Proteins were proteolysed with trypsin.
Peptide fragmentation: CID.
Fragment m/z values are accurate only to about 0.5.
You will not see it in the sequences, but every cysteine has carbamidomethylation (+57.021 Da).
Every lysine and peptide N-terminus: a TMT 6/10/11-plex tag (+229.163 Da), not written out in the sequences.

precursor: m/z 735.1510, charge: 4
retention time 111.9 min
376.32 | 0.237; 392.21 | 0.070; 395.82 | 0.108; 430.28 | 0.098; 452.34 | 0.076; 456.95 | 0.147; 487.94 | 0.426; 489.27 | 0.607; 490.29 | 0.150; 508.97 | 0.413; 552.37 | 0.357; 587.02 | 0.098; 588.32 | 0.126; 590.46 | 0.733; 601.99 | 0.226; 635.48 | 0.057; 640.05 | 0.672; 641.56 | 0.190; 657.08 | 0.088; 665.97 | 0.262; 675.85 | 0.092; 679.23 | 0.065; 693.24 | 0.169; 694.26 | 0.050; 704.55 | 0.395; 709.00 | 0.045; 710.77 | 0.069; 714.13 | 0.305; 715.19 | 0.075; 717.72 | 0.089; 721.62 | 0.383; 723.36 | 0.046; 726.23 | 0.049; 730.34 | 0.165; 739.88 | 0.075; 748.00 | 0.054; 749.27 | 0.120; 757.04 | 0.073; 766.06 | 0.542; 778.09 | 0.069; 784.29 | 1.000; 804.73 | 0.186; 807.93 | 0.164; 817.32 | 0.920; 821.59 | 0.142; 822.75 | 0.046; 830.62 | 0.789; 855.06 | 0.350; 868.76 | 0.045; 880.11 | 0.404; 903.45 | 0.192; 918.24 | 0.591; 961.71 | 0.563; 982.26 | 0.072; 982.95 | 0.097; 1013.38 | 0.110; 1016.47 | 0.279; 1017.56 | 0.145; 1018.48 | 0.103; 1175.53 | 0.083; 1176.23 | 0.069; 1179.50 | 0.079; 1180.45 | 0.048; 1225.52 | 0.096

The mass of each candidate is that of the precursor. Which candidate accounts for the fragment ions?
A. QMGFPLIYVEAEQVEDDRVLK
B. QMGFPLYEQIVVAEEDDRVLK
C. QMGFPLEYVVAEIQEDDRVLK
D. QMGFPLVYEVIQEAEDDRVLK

Candidate A. b and y ions matched to peaks: 24 for A, 15 for B, 15 for C and 16 for D.

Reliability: almost certain
Identified fragments:
* 376.32 = y1
* 588.32 = y3
* 430.28 = y5²⁺
* 487.94 = y6²⁺
* 552.37 = y7²⁺
* 601.99 = y8²⁺
* 665.97 = y9²⁺
* 730.34 = y10²⁺
* 766.06 = y11²⁺
* 830.62 = y12²⁺
* 880.11 = y13²⁺
* 587.02 = y13³⁺
* 961.71 = y14²⁺
* 641.56 = y14³⁺
* 679.23 = y15³⁺
* 749.27 = y17³⁺
* 817.32 = y19³⁺
* 693.24 = b4
* 395.82 = b5²⁺
* 903.45 = b6
* 1016.47 = b7
* 1179.50 = b8
* 704.55 = b10²⁺
* 739.88 = b11²⁺
* 804.73 = b12²⁺
* 918.24 = b14²⁺
* 982.95 = b15²⁺
* 1175.53 = b18²⁺
* 757.04 = y11-H2O²⁺
* 821.59 = y12-H2O²⁺
* 489.27 = y2 or b2
* 1225.52 = b19²⁺ or y19²⁺
* 694.26 = b4+i
* 1017.56 = b7+i
* 1180.45 = b8+i